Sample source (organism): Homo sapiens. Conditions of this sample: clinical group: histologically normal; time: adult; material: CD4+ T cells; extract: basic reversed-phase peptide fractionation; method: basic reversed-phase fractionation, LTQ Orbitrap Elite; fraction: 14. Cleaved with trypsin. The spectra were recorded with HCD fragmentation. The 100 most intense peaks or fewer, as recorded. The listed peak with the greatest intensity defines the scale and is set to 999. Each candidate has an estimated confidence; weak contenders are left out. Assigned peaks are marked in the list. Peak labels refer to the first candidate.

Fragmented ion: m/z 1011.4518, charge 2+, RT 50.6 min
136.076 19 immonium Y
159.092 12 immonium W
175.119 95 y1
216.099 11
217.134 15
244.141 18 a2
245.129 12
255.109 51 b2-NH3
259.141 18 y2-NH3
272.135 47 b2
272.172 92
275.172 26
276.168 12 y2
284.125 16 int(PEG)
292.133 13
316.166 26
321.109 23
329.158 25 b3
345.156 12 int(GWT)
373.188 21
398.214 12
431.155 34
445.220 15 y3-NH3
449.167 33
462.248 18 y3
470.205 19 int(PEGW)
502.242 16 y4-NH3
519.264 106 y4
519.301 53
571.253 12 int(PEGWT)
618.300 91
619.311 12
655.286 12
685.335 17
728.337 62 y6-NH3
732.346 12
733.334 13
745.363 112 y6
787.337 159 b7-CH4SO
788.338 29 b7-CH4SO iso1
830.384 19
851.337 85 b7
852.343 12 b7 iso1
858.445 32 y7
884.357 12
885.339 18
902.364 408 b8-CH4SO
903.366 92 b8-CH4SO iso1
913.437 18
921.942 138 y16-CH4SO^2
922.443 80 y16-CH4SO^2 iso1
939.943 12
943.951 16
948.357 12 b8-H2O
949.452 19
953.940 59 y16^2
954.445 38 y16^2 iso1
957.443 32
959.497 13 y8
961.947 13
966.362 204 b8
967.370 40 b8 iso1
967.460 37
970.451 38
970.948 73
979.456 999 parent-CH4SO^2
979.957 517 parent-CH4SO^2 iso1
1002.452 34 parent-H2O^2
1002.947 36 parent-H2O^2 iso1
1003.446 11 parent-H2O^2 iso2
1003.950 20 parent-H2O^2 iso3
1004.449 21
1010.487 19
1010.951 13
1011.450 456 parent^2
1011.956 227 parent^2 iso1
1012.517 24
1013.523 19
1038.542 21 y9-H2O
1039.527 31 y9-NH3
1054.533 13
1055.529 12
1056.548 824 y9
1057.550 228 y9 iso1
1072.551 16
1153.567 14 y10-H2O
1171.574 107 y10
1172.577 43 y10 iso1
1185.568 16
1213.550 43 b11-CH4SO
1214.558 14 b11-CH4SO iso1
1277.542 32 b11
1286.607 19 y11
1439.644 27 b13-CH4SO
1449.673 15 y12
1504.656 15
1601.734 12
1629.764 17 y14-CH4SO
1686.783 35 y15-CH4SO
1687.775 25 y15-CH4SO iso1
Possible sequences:
  DRGPM[+15.9949]YDDPTLPEGWTR (confidence 99%)
Formula: C87H128N24O30S; Monoisotopic mass: 2020.8949 Da; Precursor error: -2.9 ppm; Intensity explained: 85%; Bond coverage: 14 of 16; Protein's organism: Homo sapiens; Neutral mass: 2020.889 Da